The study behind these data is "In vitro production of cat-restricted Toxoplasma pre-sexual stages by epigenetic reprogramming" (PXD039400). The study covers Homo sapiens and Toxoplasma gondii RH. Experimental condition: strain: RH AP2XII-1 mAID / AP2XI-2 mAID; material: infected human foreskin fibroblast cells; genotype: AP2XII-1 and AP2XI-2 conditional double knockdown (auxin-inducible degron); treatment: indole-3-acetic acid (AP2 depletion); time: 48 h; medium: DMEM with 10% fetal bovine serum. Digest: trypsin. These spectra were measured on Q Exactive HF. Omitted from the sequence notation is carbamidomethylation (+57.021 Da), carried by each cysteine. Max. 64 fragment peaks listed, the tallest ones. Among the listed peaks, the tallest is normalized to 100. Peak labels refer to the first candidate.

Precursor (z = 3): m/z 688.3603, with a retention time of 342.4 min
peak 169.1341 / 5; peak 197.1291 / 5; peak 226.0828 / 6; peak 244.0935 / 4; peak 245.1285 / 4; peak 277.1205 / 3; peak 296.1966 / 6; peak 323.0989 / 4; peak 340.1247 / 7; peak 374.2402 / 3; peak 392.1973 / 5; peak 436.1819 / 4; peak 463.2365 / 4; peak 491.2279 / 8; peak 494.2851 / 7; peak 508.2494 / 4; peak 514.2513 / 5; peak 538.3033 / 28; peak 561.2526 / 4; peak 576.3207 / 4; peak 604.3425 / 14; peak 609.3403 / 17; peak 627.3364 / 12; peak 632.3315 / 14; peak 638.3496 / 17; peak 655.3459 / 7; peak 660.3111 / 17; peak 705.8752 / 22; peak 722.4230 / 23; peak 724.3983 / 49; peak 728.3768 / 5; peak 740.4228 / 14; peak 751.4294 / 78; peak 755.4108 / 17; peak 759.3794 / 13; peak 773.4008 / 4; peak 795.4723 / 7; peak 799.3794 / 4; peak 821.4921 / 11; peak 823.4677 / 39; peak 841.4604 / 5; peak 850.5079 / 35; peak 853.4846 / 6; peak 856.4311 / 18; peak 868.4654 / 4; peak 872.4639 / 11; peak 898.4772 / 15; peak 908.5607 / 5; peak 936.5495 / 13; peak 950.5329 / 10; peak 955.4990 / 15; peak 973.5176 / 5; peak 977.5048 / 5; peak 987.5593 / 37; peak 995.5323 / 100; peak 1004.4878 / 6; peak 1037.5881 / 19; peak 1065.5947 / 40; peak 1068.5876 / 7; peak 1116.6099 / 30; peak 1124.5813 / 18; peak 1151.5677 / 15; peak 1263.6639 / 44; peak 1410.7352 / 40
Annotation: [(374.2402, "y_3 +NIK"), (638.3496, "y_5 +TY"), (751.4294, "y_6 +L"), (850.5079, "y_7 +V"), (987.5593, "y_8 +H"), (494.2851, "y_8^2"), (1116.6099, "y_9 +E"), (1263.6639, "y_10 +F"), (632.3315, "y_10^2"), (1410.7352, "y_11 +F"), (705.8752, "y_11^2"), (755.4108, "y_12^2 +V"), (853.4846, "y_14^2 +PV"), (244.0935, "b_2 +EN"), (226.0828, "b_2-H2O"), (340.1247, "b_3-H2O"), (296.1966, "int PVV")]
Candidate sequences:
#1 ENNPVVFFEHVLTYNIK (secure, 99%)
Mods: none | Molecular formula: C97H143N23O27 | Precursor mass error: +3.2 ppm | Share of listed intensity explained: 37% | Cleavages seen: 11 of 16 | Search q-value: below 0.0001 | Species: Toxoplasma gondii | Neutral mass: 2062.059 Da | Residues whose order the peaks leave open: E1-N2, P4-V5, T13-Y14, N15-K17
Another precursor seems to contribute: ILLAEEAIQQEVIAPFFK, charge 3, m/z 687.05; its peaks: y_4 538.3033, y_5 609.3403, y_6 722.4230, b_7 740.4228, y_7 821.4921, y_8 950.5329